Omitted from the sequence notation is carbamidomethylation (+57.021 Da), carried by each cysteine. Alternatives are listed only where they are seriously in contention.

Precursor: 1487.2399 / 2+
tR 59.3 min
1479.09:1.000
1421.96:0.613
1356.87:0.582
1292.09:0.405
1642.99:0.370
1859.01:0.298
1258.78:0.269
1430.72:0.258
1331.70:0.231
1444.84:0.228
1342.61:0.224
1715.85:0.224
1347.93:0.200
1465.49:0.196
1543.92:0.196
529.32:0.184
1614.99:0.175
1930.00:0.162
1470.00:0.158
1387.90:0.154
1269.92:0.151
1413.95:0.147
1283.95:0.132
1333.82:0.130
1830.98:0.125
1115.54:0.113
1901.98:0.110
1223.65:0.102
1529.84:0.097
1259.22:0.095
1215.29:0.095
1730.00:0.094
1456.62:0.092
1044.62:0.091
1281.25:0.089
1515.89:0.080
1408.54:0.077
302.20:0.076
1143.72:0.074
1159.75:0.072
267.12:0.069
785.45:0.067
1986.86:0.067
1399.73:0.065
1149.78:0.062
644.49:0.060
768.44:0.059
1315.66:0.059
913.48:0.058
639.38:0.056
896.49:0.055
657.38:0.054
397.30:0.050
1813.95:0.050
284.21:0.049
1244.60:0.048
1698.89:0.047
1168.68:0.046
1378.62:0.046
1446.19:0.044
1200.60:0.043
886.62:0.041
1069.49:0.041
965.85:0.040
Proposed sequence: TVTIKTIETRDGEVVSEAMQQQHEML
Confidence: 99%
Close rivals: n/a
PTMs: none | Formula: C124H209N35O45S2 | Theoretical neutral mass: 2972.4583 Da | Precursor mass error: +2.3 ppm | Share of listed intensity explained: 55% | Cleavages seen: 19 of 25 | Protein: Desmin (DES, A0A6J0THG0) | Location: 437-462 | Species: Pogona vitticeps | Observed mass: 2972.465 Da | Stretches of unproven order: T1-T3, I4-T6, I7-E8, E24-M25
Labelled peaks: 529.32 y4, 657.38 y5, 785.45 y6, 913.48 y7, 1044.62 y8, 1115.54 y9, 1244.60 y10, 1331.70 y11, 1430.72 y12, 1529.84 y13, 1715.85 y15, 1830.98 y16, 1986.86 y17, 302.20 b3, 644.49 b6, 886.62 b8, 1143.72 b10, 1258.78 b11, 1315.66 b12, 1444.84 b13, 1543.92 b14, 1642.99 b15, 1730.00 b16, 1859.01 b17, 1930.00 b18, 1292.09 b23(2+), 1421.96 b25(2+), 639.38 y5-H2O, 768.44 y6-NH3, 896.49 y7-NH3, 1698.89 y15-NH3, 1813.95 y16-NH3, 284.21 b3-H2O, 397.30 b4-H2O, 1515.89 a14, 1614.99 a15

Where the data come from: Origin (species): Pogona vitticeps. Digest: trypsin. Analysis was carried out on Orbitrap Fusion Lumos. Fragments were measured at unit resolution, so match them within 0.5 m/z.